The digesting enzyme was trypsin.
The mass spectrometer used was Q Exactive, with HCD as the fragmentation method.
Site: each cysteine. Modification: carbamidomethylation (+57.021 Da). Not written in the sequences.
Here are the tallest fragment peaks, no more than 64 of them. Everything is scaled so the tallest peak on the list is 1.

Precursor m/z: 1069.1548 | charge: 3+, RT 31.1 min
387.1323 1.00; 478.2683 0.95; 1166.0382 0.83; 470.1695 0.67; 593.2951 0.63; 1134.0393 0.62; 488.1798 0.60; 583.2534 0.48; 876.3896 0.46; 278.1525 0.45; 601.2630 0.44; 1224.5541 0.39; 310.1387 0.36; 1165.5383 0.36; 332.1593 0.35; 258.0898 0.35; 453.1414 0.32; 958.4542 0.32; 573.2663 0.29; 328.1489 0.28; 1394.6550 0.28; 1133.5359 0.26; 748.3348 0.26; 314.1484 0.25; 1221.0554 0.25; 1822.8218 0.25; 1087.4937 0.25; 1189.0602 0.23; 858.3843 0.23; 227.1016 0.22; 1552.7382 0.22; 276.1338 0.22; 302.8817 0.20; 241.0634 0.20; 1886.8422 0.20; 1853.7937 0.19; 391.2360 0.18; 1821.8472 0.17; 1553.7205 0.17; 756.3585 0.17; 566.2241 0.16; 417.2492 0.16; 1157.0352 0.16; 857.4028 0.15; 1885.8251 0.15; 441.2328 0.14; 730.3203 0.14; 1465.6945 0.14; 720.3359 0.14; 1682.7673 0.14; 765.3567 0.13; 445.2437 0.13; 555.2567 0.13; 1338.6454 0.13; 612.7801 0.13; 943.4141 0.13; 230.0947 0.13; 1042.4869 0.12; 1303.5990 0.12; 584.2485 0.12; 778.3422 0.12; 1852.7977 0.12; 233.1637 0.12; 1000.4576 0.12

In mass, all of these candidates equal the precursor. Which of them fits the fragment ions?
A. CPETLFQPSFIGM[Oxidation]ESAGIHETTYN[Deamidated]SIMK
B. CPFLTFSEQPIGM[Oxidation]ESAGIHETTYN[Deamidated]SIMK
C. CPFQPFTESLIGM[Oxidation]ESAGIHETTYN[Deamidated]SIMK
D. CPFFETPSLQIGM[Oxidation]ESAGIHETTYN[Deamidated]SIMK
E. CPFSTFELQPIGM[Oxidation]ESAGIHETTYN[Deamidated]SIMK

Answer: A

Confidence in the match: 99%
Assignments: {"int(PE)": 227.10, "a2": 230.09, "b2": 258.09, "int(FQ)": 276.13, "y2": 278.15, "int(PET-H2O)": 310.14, "int(PSF-H2O)": 314.15, "int(PET)": 328.15, "int(PSF)": 332.16, "b3": 387.13, "y3": 391.24, "int(PETL)": 441.23, "int(PSFI)": 445.24, "b4-H2O": 470.17, "y4": 478.27, "b4": 488.18, "a5": 573.27, "b5-H2O": 583.25, "y5": 593.30, "b5": 601.26, "y10++": 612.78, "a6": 720.34, "b6-H2O": 730.32, "b6": 748.33, "y6": 756.36, "y7": 857.40, "b7-H2O": 858.38, "b7": 876.39, "y17++": 943.41, "y8": 958.45, "y9": 1087.49, "y21-CH4SO++": 1133.54, "y21-CH4SO++ isotope": 1134.04, "y21++": 1165.54, "y21++ isotope": 1166.04, "y22-NH3++": 1221.06, "y10": 1224.55, "b11-NH3": 1303.60, "y12": 1394.66, "y13": 1465.69, "y14": 1552.74, "y17": 1885.83, "y17 isotope": 1886.84}